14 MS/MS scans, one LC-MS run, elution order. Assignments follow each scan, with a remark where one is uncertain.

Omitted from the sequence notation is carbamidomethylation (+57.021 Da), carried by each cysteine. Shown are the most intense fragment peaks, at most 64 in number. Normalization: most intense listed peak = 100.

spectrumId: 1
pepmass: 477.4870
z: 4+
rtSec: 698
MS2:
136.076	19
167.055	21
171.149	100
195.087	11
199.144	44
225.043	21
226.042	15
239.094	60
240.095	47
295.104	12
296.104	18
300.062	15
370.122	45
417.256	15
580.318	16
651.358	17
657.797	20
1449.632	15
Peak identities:
417.256 y3 +NRK
580.318 y4 +Y
651.358 y5 +A
657.797 y12²⁺
199.144 b2 +VV
171.149 a2
195.087 internal-GH
136.076 immonium Y
Peptide: VVVTGHTDTSGSDAYNRK
How sure: 90%
Other contenders: none found
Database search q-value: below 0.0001; Taxon: Caulobacter vibrioides; Observed mass: 1905.919 Da

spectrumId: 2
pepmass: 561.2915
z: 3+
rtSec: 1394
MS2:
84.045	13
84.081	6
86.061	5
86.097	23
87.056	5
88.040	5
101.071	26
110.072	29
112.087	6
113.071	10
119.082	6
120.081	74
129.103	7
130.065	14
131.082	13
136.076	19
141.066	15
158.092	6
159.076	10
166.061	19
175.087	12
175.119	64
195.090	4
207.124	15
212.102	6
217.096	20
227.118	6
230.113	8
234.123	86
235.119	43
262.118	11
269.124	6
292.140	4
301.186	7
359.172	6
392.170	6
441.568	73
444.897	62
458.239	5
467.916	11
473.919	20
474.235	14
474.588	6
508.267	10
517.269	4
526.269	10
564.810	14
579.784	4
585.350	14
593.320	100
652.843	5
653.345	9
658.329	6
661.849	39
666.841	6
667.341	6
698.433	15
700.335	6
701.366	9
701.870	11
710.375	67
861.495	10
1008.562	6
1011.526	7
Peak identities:
301.186 y3 +PGK
585.350 y5 +QR
698.433 y6 +L
861.495 y7 +Y
1008.562 y8 +F
159.076 b2 +GT
129.103 y1-H2O
141.066 b2-H2O
269.124 b3-H2O
131.082 a2
84.045 immonium Q-NH3
84.081 immonium K-NH3
86.097 immonium L/I
101.071 immonium Q
112.087 immonium R-NH3
120.081 immonium F
136.076 immonium Y
Peptide: GTQTQGTFYLQRPGK
How sure: 90%
Other contenders: NFPHGLGQISRPSDR selected as M+1 5%
The evidence is split between these peptides.
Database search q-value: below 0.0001; Taxon: Caulobacter vibrioides; Observed mass: 1680.853 Da

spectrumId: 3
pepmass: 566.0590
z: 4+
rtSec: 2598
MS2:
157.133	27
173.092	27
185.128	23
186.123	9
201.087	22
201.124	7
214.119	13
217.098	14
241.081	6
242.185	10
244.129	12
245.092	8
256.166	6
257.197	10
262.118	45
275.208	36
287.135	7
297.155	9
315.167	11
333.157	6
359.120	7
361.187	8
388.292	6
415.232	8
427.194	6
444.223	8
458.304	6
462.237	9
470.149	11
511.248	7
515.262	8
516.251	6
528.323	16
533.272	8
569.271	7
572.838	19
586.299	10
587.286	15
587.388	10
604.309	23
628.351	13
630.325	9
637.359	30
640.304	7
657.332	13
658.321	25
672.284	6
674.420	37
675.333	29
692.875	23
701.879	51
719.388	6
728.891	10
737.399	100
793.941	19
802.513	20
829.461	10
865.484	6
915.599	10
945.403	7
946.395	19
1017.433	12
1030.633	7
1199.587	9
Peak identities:
275.208 y2 +KK
388.292 y3 +I
587.388 y6 +GAA
674.420 y7 +S
802.513 y8 +K
915.599 y9 +L
458.304 y9²⁺
1030.633 y10 +D
572.838 y11²⁺ +N
637.359 y12²⁺ +E
701.879 y13²⁺ +E
737.399 y14²⁺ +A
793.941 y15²⁺ +L
829.461 y16²⁺ +A
262.118 b2 +FN
361.187 b3 +V
462.237 b4 +T
533.272 b5 +A
604.309 b6 +A
257.197 y2-H2O
628.351 y12-H2O²⁺
692.875 y13-H2O²⁺
728.891 y14-NH3²⁺
245.092 b2-NH3
444.223 b4-H2O
515.262 b5-H2O
516.251 b5-NH3
586.299 b6-H2O
587.286 b6-NH3
657.332 b7-H2O
658.321 b7-NH3
157.133 internal-AL-CO
173.092 internal-TA
185.128 internal-AL
186.123 internal-NV-CO
201.087 internal-AE
201.124 internal-VT
214.119 internal-NV
242.185 internal-LK
244.129 internal-TAA
256.166 internal-AAL
287.135 internal-SGAA
297.155 internal-NVT-H2O
315.167 internal-NVT
359.120 internal-END
Peptide: FNVTAAALAEENDLKSGAAIKK
How sure: 99%
Other contenders: none found
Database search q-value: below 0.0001; Taxon: Caulobacter vibrioides; Observed mass: 2260.207 Da

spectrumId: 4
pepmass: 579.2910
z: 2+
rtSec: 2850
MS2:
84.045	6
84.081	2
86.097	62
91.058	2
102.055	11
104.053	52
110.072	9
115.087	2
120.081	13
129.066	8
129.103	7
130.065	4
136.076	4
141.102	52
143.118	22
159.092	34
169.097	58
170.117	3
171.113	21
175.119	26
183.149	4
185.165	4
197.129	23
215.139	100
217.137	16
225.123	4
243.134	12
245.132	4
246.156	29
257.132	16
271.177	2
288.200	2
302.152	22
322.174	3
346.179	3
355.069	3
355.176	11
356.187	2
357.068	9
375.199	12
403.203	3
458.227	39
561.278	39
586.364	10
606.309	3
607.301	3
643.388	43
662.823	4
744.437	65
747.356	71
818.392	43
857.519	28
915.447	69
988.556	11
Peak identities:
175.119 y1 +R
246.156 y2 +A
375.199 y3 +E
561.278 y4 +W
747.356 y5 +W
818.392 y6 +A
915.447 y7 +P
458.227 y7²⁺
243.134 b2 +EI
225.123 b2-H2O
322.174 b3-H2O
102.055 a1
215.139 a2
141.102 internal-PA-CO
169.097 internal-PA
355.176 internal-PAW
84.045 immonium E-H2O
86.097 immonium L/I
159.092 immonium W
Peptide: EIPAWWEAR
How sure: 99%
Other contenders: none found
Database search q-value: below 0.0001; Taxon: Caulobacter vibrioides; Observed mass: 1156.567 Da
Probable second peptide in the scan: GIMLTGGGALLR, charge 2, m/z 579.84; its peaks: b2 171.113, b3 302.152, y6 586.364, y7 643.388, y8 744.437, y9 857.519, y10 988.556

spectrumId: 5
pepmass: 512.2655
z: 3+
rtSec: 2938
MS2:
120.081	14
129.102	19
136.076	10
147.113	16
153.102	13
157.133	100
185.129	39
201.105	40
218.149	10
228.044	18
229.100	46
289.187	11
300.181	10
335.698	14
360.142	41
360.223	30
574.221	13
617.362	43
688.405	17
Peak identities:
147.113 y1 +K
218.149 y2 +A
289.187 y3 +A
360.223 y4 +A
617.362 y7 +GTV
688.405 y8 +A
185.129 b2 +AL
129.102 y1-H2O
300.181 y7-H2O²⁺
335.698 y8-H2O²⁺
157.133 a2
201.105 internal-PM-CO
229.100 internal-PM
360.142 internal-PMM
Peptide: ALPMMMTAAGTVAAAK
How sure: 90%
Other contenders: none found
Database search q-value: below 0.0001; Taxon: Caulobacter vibrioides; Observed mass: 1533.775 Da

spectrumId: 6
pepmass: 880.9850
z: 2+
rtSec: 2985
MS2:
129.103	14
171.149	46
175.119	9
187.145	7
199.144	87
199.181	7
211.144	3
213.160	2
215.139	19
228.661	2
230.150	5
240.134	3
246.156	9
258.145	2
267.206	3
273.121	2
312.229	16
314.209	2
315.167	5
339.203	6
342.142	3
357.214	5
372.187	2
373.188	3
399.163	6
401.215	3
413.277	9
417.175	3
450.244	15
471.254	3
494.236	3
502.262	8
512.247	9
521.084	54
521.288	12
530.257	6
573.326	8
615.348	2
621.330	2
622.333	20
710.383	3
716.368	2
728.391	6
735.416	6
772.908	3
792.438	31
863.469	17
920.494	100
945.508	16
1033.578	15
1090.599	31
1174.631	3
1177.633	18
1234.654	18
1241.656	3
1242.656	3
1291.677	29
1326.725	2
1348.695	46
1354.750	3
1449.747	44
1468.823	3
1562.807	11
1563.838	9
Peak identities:
175.119 y1 +R
246.156 y2 +A
450.244 y4 +GF
521.288 y5 +A
622.333 y6 +T
735.416 y7 +L
792.438 y8 +G
863.469 y9 +A
920.494 y10 +G
1033.578 y11 +I
1090.599 y12 +G
1177.633 y13 +S
1234.654 y14 +G
1291.677 y15 +G
1348.695 y16 +G
1449.747 y17 +T
199.144 b2 +VV
312.229 b3 +I
413.277 b4 +T
728.391 b9
716.368 y17-H2O²⁺
772.908 y18-H2O²⁺
710.383 b9-H2O
171.149 a2
187.145 internal-IT-CO
213.160 internal-VI
215.139 internal-IT
240.134 internal-SGI-H2O
258.145 internal-SGI
273.121 internal-TGGG
314.209 internal-VIT
315.167 internal-GSGI
Peptide: VVITGGGSGIGAGLTAGFAR
How sure: 99%
Other contenders: none found
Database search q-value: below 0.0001; Taxon: Caulobacter vibrioides; Observed mass: 1759.955 Da

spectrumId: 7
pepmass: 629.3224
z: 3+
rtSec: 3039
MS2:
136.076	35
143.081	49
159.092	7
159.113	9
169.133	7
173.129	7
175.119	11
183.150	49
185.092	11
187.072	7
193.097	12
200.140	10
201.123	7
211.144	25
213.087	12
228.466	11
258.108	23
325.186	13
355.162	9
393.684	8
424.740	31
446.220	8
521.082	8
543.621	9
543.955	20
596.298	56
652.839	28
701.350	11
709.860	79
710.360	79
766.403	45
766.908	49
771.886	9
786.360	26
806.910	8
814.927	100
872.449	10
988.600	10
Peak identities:
175.119 y1 +R
424.740 y7²⁺
596.298 y10²⁺ +NND
652.839 y11²⁺ +L
709.860 y12²⁺ +N
766.403 y13²⁺ +L
814.927 y14²⁺ +P
543.621 y14³⁺
872.449 y15²⁺ +D
143.081 b2 +AA
258.108 b3 +D
355.162 b4 +P
701.350 y12-NH3²⁺
183.150 internal-PL-CO
185.092 internal-DP-CO
187.072 internal-AD
211.144 internal-PL
213.087 internal-DP
325.186 internal-PLN
710.360 y12²⁺ iso1
766.908 y13²⁺ iso1
Peptide: AADPLNLNNDLAEFGRR
How sure: 99%
Other contenders: none found
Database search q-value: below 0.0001; Taxon: Caulobacter vibrioides; Observed mass: 1884.945 Da

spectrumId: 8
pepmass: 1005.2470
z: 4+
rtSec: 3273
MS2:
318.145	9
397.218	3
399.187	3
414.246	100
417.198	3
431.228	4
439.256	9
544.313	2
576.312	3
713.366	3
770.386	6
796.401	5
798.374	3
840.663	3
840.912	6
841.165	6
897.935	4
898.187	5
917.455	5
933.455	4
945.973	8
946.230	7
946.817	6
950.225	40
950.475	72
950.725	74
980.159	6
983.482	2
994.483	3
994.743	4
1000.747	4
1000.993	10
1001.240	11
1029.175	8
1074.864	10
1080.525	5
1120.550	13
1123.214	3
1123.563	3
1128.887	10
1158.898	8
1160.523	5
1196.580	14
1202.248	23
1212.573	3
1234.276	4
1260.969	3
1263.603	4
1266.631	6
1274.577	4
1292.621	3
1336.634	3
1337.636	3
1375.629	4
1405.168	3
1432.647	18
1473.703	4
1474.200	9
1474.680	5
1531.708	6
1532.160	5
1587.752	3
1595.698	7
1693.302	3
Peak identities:
414.246 y4
1292.621 y24²⁺
980.159 y27³⁺ +TPR
1029.175 y28³⁺ +F
1074.864 y29³⁺ +H
1120.550 y30³⁺ +H
1158.898 y31³⁺ +D
1196.580 y32³⁺ +L
1234.276 y33³⁺ +L
1266.631 y34³⁺ +P
950.225 y34⁴⁺
318.145 b3 +GYP
431.228 b4 +L
544.313 b5 +L
796.401 b7 +DH
933.455 b8 +H
1080.525 b9 +F
1202.248 b32³⁺
397.218 y4-NH3
1473.703 y13-NH3
1000.747 precursor-H2O⁴⁺
1000.993 precursor-NH3⁴⁺
439.256 internal-PLLD
576.312 internal-PLLDH
950.475 y34⁴⁺ iso1
950.725 y34⁴⁺ iso2
1001.240 precursor-NH3⁴⁺ iso1
Peptide: GYPLLDHHFTPRPGAAETAFVYSISRQESNFDPAAR
How sure: 90%
Other contenders: none found
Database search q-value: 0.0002; Taxon: Caulobacter vibrioides; Observed mass: 4016.959 Da

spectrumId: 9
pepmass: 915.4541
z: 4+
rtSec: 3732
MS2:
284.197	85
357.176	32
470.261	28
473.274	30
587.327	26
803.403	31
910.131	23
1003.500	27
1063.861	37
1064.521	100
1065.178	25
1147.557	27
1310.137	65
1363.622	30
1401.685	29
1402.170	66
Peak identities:
587.327 y6
803.403 y8 +SE
1003.500 y10 +SI
1147.557 y12 +GS
1363.622 y14 +SE
1063.861 y30³⁺
284.197 b3 +IGL
470.261 b5 +AD
357.176 internal-GLAD
Peptide: IGLADPYGAALYAWYKDGELKSEGSSISEGIGQGR
How sure: 60%
Other contenders: none found
Observed mass: 3657.787 Da

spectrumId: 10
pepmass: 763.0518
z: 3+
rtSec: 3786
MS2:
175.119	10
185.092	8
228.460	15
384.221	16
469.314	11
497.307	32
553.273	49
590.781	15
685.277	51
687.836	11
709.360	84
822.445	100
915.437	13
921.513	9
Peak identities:
175.119 y1 +R
553.273 y5
709.360 y7 +GV
822.445 y8 +L
921.513 y9 +V
185.092 internal-PS
384.221 internal-QGVV
Peptide: ADPSYYQGVVANTVLGVGFSSR
How sure: 60%
Other contenders: none found
Observed mass: 2286.134 Da

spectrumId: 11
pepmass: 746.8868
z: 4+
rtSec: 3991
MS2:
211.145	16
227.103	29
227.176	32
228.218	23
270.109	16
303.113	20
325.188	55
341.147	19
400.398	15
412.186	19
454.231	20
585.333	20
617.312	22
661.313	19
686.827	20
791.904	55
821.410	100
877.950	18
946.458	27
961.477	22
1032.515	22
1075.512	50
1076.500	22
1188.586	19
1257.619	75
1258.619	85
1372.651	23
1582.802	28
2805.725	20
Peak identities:
617.312 y5
946.458 y8 +SEL
1075.512 y9 +E
1188.586 y10 +L
821.410 y14²⁺
877.950 y15²⁺ +I
303.113 internal-CAA
341.147 internal-PEN
454.231 internal-IPEN
Peptide: AKAPFISVNCAAIPENLLESELFGHEK
How sure: 60%
Other contenders: none found
Observed mass: 2983.518 Da

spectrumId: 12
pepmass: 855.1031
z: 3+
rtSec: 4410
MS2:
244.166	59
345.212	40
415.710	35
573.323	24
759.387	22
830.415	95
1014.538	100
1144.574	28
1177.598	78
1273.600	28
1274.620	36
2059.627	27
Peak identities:
244.166 y2 +PK
345.212 y3 +T
573.323 y5 +EV
1144.574 y10
1273.600 y11 +E
759.387 b6
830.415 b7 +A
415.710 b7²⁺
1014.538 b9 +IA
1177.598 b10 +Y
Peptide: RMTLEQAIAYIEDDELVEVTPK
How sure: 90%
Other contenders: none found
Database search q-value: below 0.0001; Taxon: Caulobacter vibrioides; Observed mass: 2562.287 Da

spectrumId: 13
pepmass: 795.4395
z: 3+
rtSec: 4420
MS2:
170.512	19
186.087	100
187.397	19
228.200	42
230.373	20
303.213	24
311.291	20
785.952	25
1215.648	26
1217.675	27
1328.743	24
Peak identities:
303.213 y2 +RK
1215.648 y11
1328.743 y12 +L
186.087 b2 +AN
Peptide: ANMSVAQLLQLGQGSILELDRK
How sure: 60%
Other contenders: none found
Observed mass: 2383.297 Da

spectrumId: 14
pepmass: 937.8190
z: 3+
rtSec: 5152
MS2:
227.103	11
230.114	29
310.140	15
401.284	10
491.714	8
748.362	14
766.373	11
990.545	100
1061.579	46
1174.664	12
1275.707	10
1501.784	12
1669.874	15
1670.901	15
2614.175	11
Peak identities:
401.284 y3 +LLR
990.545 y8
1061.579 y9 +A
1174.664 y10 +I
1275.707 y11 +T
1501.784 y13 +PE
1669.874 y15 +PA
230.114 b3 +SAA
227.103 internal-PE
Peptide: SAAFPGENPATVPAPETIAPFMVDLLR
How sure: 90%
Other contenders: none found
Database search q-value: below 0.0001; Taxon: Caulobacter vibrioides; Observed mass: 2810.435 Da

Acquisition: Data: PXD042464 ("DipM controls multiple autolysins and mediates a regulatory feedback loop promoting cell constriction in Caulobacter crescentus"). This one is from Caulobacter vibrioides. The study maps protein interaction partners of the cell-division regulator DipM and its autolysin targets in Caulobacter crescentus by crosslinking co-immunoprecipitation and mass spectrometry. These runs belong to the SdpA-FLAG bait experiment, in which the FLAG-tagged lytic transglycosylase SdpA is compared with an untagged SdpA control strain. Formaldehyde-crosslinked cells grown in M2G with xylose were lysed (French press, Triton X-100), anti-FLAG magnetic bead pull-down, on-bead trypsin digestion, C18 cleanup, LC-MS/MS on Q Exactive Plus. Recorded for this sample: strain: NA1000 derivative; material: cells; extract: anti-FLAG co-immunoprecipitation after formaldehyde crosslinking. The proteins had been digested by trypsin. Note that the data were acquired on Q Exactive Plus with HCD fragmentation.